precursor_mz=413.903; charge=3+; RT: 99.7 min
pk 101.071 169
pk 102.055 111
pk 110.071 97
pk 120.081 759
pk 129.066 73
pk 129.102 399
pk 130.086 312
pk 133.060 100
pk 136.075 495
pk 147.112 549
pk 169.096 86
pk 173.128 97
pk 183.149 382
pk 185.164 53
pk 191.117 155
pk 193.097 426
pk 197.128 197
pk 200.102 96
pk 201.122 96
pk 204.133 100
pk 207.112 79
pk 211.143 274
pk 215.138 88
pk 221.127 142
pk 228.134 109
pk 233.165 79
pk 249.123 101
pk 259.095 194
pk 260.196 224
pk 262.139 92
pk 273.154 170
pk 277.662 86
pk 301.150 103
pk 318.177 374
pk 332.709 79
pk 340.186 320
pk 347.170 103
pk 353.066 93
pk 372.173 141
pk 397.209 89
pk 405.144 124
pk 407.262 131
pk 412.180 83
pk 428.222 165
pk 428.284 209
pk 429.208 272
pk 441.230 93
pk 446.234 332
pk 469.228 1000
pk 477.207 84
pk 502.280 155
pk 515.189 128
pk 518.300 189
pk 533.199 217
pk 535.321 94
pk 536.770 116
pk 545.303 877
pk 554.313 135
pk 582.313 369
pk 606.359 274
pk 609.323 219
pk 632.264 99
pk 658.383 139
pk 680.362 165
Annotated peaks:
| m/z | ion |
|---|---|
| 101.071 | immonium Q |
| 102.055 | immonium E |
| 129.102 | y1-H2O |
| 130.086 | y1-NH3 |
| 147.112 | y1 |
| 183.149 | a2 |
| 204.133 | y2 |
| 211.143 | b2 |
| 228.134 | internal-VQ |
| 273.154 | y5++ |
| 301.150 | y3-NH3 |
| 318.177 | y3 |
| 340.186 | b3 |
| 372.173 | internal-IEE |
| 428.222 | y4-H2O |
| 429.208 | y4-NH3 |
| 441.230 | a4 |
| 446.234 | y4 |
| 469.228 | b4 |
| 545.303 | y5 |
| 554.313 | a5 |
| 582.313 | b5 |
| 658.383 | y6 |
First choice: PIEEIIVQNGK (99%)
Modified residues: none
Calculated monoisotopic mass: 1238.6871 Da
Share of listed intensity explained: 52%
From protein: Rab GDP dissociation inhibitor beta (GDI2, P50395)
Residues: 254-264
Organism: Homo sapiens
Neutral mass: 1238.687 Da
Order taken from the database: P1-I2

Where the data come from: The sample was obtained from Homo sapiens. Recorded for this sample: material: colorectal tissue, microdissected cells (FFPE); clinical group: normal mucosa. The digest was prepared with trypsin. Fragmentation was done with HCD.